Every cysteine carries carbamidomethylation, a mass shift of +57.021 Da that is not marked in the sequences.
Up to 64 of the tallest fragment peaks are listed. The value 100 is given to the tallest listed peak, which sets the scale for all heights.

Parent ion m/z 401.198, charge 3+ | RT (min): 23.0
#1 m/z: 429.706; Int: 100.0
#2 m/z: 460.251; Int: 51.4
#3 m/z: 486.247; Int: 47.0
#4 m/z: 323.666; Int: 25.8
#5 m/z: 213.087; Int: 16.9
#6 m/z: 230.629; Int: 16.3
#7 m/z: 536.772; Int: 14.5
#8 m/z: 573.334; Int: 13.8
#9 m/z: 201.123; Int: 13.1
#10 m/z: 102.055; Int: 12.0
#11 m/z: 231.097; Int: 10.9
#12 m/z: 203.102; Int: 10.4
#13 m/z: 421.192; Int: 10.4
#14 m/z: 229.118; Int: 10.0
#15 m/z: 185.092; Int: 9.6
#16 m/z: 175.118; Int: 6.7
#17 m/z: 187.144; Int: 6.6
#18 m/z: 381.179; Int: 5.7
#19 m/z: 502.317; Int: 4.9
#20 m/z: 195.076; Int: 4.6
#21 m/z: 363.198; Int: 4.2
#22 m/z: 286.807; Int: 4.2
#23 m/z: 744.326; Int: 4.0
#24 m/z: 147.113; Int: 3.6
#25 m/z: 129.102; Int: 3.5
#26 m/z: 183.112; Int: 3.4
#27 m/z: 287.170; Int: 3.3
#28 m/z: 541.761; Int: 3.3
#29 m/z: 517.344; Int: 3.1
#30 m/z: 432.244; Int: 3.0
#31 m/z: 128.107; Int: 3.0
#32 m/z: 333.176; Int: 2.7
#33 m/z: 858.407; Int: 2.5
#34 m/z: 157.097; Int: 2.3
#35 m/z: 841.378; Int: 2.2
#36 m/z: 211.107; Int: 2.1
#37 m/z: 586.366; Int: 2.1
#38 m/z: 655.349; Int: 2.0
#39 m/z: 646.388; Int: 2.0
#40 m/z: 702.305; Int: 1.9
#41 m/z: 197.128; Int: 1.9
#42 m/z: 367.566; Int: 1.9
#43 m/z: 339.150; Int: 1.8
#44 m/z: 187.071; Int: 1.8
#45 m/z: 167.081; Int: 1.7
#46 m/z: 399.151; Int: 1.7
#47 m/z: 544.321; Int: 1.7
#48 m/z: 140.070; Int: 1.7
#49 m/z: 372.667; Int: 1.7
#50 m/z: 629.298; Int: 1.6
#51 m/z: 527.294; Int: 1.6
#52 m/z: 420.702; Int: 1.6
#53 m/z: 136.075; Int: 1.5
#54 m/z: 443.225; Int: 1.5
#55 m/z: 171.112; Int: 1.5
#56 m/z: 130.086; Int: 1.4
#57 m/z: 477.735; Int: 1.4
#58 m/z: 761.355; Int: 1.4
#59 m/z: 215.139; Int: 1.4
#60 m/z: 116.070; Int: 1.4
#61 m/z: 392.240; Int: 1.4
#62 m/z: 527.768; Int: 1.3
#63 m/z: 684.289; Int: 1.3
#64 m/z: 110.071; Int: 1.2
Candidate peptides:
  (+42.01)-STLPDADRER (firm, 99%)
Mods: acetylation on the N-terminus
Chemical formula: C48H80N16O20
From protein: Alpha-actinin-4 (ACTN4, O43707)
Position in protein: 575-584
Precursor neutral mass: 1200.572 Da
Annotation:
102.055	a1
175.118	y1
187.071	internal DA
187.144	internal TL-28
197.128	internal TL-18
203.102	a2
213.087	b2-18
215.139	internal TL
231.097	b2
286.807	y7(3+)
323.666	y5(2+)
372.667	y6-17(2+)
381.179	y6(2+)
399.151	internal PDAD
420.702	y7-18(2+)
421.192	y7-17(2+)
429.706	y7(2+)
477.735	y8-17(2+)
486.247	y8(2+)
527.768	y9-18(2+)
536.772	y9(2+)
629.298	y5-17
684.289	internal PDADRE
744.326	y6-17
761.355	y6
841.378	y7-17
858.407	y7

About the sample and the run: Organism of origin: Homo sapiens. Protein cleavage by trypsin. Fragmented by HCD.